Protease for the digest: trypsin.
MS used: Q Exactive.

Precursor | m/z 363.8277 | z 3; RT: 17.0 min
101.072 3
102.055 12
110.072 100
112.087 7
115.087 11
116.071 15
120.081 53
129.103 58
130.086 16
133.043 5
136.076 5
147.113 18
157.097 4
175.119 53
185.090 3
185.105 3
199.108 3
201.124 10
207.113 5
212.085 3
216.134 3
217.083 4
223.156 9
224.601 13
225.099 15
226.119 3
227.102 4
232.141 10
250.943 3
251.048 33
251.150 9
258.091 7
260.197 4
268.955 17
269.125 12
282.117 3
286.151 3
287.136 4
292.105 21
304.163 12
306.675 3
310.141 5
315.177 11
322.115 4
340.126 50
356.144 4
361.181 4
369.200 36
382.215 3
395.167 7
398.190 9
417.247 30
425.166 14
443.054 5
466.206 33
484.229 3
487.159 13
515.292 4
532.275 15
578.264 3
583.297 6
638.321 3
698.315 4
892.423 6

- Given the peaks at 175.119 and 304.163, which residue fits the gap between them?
  The spacing of 129.044 matches glutamate (E), whose residue mass is 129.043.

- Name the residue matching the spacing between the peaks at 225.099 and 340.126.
  Spacing 115.027 -> aspartate (D), residue mass 115.027.

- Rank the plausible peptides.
  HSDM(+15.99)ADLER
Confidence: 0.99

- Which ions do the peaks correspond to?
  102.06,immonium E
110.07,immonium H
112.09,immonium R-NH3
175.12,y1
225.10,b2
286.15,y2-H2O
287.14,y2-NH3
304.16,y2
322.12,b3-H2O
340.13,b3
417.25,y3
487.16,b4
532.28,y4

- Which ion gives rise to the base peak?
  The peak at m/z 110.072 comes from immonium H, that is, the immonium ion of histidine.

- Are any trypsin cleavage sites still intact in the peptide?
  It has none.

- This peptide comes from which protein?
  8-amino-7-ketopelargonate synthase (HMPREF9195_00876, A0AA87NRD8, Treponema medium), residues 155 to 163.

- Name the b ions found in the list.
  b2, b3 and b4.